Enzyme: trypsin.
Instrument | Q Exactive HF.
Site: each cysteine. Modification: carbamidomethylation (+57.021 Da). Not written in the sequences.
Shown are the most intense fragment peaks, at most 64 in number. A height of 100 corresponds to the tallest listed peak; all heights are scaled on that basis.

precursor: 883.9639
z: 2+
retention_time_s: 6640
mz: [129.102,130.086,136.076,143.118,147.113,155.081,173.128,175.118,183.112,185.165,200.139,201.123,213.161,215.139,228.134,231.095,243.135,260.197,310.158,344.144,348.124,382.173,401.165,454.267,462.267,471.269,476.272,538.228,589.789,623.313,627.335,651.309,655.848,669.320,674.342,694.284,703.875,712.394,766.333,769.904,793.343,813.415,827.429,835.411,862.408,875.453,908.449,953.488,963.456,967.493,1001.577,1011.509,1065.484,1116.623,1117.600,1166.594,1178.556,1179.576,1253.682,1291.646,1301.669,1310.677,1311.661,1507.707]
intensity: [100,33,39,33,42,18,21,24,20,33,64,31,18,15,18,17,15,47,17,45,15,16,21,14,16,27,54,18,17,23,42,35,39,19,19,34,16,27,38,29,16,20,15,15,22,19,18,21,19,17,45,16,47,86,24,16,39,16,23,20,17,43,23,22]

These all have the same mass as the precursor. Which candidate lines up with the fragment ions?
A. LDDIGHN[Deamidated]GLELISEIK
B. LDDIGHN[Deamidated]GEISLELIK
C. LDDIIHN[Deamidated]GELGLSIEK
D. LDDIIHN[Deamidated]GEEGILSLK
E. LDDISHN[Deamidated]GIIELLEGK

Candidate A.

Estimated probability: 0.99
Peak identities:
147.113: y1
260.197: y2
476.272: y4
1001.577: y9
1116.623: y10
1253.682: y11
627.335: y11(2+)
1310.677: y12
655.848: y12(2+)
712.394: y13(2+)
769.904: y14(2+)
827.429: y15(2+)
344.144: b3
651.309: b6
766.333: b7
1065.484: b10
1178.556: b11
589.789: b11(2+)
1291.646: b12
1507.707: b14
129.102: y1-H2O
130.086: y1-NH3
703.875: y13-NH3(2+)
201.123: a2
623.313: a6
875.453: parent-NH3(2+)
215.139: internal-LE-CO
243.135: internal-LE
401.165: internal-DDIG